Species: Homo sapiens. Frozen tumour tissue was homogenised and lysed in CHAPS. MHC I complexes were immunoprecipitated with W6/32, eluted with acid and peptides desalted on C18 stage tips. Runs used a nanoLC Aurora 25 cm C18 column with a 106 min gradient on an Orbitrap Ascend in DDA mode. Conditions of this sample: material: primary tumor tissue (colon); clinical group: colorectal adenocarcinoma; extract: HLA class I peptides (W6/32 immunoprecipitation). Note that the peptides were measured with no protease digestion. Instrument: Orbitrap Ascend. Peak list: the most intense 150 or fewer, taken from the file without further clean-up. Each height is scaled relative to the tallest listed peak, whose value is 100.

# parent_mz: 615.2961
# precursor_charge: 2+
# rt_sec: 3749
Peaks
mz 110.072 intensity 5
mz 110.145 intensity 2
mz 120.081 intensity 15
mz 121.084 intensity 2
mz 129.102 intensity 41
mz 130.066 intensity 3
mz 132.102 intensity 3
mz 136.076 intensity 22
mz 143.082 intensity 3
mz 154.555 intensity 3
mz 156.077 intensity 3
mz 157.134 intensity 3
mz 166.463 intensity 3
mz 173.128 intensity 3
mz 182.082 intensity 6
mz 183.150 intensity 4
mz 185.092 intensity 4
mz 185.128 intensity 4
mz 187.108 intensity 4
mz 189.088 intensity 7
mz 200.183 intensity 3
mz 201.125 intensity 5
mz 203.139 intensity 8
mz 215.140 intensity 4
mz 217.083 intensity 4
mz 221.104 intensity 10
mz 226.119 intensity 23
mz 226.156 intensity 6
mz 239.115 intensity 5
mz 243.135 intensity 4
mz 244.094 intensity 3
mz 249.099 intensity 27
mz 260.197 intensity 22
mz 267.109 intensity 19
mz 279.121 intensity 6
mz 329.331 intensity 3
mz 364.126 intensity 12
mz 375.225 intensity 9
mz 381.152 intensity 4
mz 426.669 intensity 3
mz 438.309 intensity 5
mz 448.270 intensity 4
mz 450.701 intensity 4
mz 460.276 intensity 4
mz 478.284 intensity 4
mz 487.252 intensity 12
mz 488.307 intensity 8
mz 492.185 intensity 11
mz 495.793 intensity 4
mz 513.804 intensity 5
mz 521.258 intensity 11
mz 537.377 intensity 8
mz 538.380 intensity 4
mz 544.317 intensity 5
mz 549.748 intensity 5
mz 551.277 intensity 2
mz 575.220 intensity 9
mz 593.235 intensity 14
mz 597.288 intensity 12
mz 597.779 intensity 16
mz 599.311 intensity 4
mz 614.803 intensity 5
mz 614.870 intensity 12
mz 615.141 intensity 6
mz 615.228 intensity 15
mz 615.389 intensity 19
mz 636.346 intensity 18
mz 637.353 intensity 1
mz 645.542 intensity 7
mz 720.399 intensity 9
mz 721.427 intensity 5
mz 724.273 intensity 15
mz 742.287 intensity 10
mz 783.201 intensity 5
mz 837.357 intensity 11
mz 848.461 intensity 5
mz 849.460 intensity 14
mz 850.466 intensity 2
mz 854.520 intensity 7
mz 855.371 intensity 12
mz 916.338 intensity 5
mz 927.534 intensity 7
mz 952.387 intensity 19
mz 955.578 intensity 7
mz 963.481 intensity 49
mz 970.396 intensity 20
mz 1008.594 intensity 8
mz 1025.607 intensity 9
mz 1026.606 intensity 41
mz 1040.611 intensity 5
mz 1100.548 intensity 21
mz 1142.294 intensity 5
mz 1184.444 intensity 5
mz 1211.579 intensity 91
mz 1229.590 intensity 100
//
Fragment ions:
132.102 y1
260.197 y2
375.225 y3
488.307 y4
720.399 y6
848.461 y7
963.481 y8
1100.548 y9
267.109 b2
742.287 b6
855.371 b7
970.396 b8
549.748 b9(2+)
249.099 b2-18
364.126 b3-18
492.185 b4-18
593.235 b5-18
724.273 b6-18
837.357 b7-18
952.387 b8-18
239.115 a2
1229.590 precursor
381.152 internal HDQ
110.072 H immonium
Candidate sequences:
1. EHDQTMLDKL, probability 99%
Modifications: none; Elemental formula: C51H84N14O19S; Calculated mass: 1228.5758 Da; Precursor mass error: +1.5 ppm; Matched intensity: 40%; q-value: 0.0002; Organism: Homo sapiens